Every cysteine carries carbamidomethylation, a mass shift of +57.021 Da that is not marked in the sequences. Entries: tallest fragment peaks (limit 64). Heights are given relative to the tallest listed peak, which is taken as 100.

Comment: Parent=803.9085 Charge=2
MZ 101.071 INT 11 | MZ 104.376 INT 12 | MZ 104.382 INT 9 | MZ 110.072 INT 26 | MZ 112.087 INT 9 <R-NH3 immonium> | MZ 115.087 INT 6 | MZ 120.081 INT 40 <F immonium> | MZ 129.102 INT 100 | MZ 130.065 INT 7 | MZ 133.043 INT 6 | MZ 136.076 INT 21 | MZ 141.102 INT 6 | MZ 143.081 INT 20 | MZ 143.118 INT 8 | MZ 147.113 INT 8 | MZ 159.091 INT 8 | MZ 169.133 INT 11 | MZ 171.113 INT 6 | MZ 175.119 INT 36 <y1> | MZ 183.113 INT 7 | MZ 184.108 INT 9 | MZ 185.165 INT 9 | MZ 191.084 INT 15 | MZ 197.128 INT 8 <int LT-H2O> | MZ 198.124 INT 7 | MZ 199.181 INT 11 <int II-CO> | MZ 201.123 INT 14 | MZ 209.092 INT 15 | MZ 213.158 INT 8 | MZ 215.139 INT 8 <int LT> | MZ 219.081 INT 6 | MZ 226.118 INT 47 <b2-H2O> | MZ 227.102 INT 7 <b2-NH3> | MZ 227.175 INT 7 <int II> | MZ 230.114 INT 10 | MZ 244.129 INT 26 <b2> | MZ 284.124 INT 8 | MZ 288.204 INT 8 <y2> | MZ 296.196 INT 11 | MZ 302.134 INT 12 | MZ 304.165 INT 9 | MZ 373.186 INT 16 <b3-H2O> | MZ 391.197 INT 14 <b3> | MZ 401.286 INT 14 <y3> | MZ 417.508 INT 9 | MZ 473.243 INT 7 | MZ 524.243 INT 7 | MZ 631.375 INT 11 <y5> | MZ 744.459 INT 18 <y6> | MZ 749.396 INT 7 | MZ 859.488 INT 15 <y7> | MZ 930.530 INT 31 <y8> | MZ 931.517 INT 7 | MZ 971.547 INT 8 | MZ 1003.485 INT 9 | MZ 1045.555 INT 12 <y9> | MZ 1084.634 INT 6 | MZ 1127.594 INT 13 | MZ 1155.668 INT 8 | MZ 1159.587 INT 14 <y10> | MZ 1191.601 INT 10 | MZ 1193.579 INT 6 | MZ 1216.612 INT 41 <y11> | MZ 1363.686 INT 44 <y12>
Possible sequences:
1. DKFGNDADLTEIIR (99%)
Elemental formula: C69H111N19O25; Explained intensity: 47%; Bonds covered: 11 of 13; Precursor neutral mass: 1605.802 Da; Residues the ladder does not order: D1-K2, T10-E11

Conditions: The sample comes from Bordetella bronchiseptica. The sample: material: cells; medium: Stainer-Scholte medium. Digestion protease: trypsin. The mass spectrometer was Q Exactive.